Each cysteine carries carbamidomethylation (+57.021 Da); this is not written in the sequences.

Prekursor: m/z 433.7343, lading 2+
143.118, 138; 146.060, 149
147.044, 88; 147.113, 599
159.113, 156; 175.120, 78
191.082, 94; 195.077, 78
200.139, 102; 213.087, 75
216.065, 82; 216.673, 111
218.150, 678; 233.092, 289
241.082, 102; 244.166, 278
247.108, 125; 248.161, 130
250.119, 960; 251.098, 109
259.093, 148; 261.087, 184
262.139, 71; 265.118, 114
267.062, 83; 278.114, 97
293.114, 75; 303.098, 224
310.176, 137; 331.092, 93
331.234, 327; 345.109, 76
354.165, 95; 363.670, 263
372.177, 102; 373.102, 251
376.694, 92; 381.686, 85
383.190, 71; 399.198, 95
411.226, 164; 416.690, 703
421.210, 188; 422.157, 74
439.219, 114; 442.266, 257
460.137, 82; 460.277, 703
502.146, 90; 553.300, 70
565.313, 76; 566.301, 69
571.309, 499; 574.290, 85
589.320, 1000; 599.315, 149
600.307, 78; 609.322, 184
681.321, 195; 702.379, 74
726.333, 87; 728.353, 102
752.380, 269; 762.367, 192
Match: APLEPDPK (60%)
Precursor neutral mass: 865.454 Da
Fragment assignments: 147.113 [y1], 244.166 [y2], 411.226 [b4], 439.219 [y4-NH3]
Looks chimeric with: NYEEIAK [z=2] - 218.150 [y2], 278.114 [b2], 331.234 [y3], 460.277 [y4], 589.320 [y5], 752.380 [y6]

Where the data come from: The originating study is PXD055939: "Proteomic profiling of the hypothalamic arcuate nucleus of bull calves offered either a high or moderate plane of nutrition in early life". Sample species: Bos taurus. Sample conditions: material: hypothalamic arcuate nucleus. The sample was digested using trypsin. Fragmentation by HCD; spectra measured on Q Exactive HF.